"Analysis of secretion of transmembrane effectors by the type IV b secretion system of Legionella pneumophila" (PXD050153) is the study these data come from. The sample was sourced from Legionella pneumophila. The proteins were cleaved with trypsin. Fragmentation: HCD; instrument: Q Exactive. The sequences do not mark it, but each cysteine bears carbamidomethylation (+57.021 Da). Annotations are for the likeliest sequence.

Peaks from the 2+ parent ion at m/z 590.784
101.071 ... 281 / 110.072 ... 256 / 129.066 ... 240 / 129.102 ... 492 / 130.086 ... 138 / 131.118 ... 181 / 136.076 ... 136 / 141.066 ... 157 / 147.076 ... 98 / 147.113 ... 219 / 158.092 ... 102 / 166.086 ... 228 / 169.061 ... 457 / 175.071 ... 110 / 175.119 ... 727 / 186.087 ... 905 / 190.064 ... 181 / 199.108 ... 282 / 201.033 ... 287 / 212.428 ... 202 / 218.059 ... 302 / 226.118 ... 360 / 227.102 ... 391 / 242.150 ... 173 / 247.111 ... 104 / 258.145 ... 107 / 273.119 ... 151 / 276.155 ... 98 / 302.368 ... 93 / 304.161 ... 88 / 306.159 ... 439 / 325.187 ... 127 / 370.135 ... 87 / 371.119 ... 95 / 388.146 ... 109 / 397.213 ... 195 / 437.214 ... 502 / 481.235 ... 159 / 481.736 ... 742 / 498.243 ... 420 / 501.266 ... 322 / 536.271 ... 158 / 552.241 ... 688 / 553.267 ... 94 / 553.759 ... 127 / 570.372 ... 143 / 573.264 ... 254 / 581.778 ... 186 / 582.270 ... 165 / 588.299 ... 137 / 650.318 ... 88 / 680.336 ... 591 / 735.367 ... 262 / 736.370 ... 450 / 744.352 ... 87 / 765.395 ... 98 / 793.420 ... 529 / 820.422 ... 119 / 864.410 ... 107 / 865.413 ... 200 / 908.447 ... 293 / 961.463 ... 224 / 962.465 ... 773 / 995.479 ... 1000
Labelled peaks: y1 at 175.12, y3 at 437.21, y4 at 552.24, y5 at 680.34, y6 at 793.42, y6++ at 397.21, y7 at 908.45, y8 at 995.48, y8++ at 498.24, b2 at 186.09, b3 at 273.12, b4 at 388.15, b7 at 744.35, y9-H2O++ at 553.27, y9-NH3++ at 553.76, b2-NH3 at 169.06, b4-H2O at 370.14, b4-NH3 at 371.12, b6-H2O++ at 306.16, a2 at 158.09, parent-H2O++ at 581.78, parent-NH3++ at 582.27, immonium Q at 101.07
Rank 1: GQSDLKDFDR
Est. probability: 99%
Calculated mass: 1179.5520 Da
Intensity explained: 47%
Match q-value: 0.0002
Order taken from the database: G1-Q2, F8-D9